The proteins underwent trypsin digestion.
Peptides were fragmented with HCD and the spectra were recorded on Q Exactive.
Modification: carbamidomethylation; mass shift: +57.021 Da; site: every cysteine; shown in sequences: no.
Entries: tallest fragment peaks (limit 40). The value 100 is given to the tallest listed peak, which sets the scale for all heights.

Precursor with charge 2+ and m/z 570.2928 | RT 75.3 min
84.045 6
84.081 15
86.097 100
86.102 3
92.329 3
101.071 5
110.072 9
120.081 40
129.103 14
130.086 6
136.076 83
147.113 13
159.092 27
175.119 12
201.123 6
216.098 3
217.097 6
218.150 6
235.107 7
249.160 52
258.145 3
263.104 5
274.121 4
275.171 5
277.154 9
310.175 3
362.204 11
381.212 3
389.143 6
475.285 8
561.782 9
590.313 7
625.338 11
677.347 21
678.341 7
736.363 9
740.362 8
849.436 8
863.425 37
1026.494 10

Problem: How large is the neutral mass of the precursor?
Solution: Multiplying (m/z − 1.00728) by 2 gives a neutral mass of 1138.571 Da.

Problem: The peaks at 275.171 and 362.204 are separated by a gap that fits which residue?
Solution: Gap 87.033: serine (S), residue mass 87.032.

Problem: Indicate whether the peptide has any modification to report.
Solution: Nope.

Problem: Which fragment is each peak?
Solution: 147.113 = y1 | 275.171 = y2 | 362.204 = y3 | 475.285 = y4 | 590.313 = y5 | 677.347 = y6 | 863.425 = y7 | 1026.494 = y8 | 277.154 = b2 | 129.103 = y1-H2O | 130.086 = y1-NH3 | 258.145 = y2-NH3 | 249.160 = a2 | 561.782 = p-NH3++ | 201.123 = LS internal | 216.098 = SQ internal | 274.121 = WS internal | 389.143 = WSD internal | 84.045 = immonium Q-NH3 | 84.081 = immonium K-NH3 | 86.097 = immonium L/I | 101.071 = immonium Q | 136.076 = immonium Y | 159.092 = immonium W

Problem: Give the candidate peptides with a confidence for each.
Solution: IYWSDLSQK (0.99)

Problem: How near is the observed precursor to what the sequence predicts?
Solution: That is an error of +4.5 ppm, since the calculated m/z is 570.2902.

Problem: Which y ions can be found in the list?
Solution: y1, y2, y3, y4, y5, y6, y7 and y8.

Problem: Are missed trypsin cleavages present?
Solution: No missed cleavages.